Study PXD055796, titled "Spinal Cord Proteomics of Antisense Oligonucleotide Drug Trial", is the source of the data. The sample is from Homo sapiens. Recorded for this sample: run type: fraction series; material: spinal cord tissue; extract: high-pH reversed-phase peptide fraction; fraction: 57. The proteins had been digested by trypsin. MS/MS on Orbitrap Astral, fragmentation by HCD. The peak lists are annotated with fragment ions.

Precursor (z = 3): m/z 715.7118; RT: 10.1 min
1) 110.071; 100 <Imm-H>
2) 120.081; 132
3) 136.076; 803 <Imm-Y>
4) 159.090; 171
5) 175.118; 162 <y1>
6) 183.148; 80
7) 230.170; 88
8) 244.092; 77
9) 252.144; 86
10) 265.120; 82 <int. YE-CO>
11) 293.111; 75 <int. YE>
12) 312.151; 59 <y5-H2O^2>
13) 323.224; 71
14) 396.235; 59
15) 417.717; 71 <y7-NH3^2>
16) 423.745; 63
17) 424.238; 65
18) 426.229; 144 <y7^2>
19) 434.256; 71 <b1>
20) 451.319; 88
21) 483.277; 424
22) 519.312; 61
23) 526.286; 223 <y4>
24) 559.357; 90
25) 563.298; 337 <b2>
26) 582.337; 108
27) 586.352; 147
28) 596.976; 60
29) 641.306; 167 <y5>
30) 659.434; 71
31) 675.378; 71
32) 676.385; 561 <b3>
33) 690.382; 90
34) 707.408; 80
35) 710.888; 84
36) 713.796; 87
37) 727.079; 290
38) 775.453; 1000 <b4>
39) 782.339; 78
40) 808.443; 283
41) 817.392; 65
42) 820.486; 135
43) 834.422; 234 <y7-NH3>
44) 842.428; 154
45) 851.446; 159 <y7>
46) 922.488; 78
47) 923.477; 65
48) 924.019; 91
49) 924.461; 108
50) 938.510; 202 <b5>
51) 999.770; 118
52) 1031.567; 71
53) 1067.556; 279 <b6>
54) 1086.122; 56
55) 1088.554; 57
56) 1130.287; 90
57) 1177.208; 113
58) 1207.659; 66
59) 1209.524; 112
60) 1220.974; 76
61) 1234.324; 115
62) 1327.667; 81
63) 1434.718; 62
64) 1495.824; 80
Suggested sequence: [TMTpro]-EELVYELNPLDHR[Deamidated]GR (90%)
Elemental formula: C88[13C]7H150N24[15N]2O30
Calculated monoisotopic mass: 2144.1187 Da
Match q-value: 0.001
Observed mass: 2144.114 Da
Order taken from the database: L7-N8, P9-L10, H12-G14